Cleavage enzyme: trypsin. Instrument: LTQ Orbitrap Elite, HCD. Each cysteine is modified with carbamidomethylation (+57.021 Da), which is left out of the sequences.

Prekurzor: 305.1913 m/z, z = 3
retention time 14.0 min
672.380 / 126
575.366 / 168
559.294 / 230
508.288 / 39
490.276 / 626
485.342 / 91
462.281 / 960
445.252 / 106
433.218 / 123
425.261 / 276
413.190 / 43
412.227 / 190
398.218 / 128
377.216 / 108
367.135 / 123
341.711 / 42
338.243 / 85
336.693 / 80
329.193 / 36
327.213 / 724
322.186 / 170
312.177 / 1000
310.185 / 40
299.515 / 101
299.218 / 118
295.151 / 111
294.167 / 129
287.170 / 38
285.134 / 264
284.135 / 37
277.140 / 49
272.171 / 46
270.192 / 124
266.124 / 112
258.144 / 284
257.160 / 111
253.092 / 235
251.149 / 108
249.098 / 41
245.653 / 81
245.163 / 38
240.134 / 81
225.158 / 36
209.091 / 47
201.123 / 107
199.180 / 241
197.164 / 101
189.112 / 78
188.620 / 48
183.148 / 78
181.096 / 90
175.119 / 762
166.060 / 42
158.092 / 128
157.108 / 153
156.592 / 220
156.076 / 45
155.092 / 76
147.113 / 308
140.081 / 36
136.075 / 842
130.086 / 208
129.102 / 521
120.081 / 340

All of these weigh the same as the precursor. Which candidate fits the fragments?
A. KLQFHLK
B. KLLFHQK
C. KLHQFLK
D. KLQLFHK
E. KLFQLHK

B, that is, KLLFHQK. Matched b and y ions by option: 3 for A, 5 for B, 3 for C, 3 for D and 3 for E.

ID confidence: 0.98
Explained peaks:
147.11: y1+
412.23: y3+
559.29: y4+
672.38: y5+
336.69: y5++
129.10: y1-H2O+
130.09: y1-NH3+
257.16: y2-H2O+
258.14: y2-NH3+
225.16: b2-NH3+
338.24: b3-NH3+
299.52: p-NH3+++
120.08: imm(F)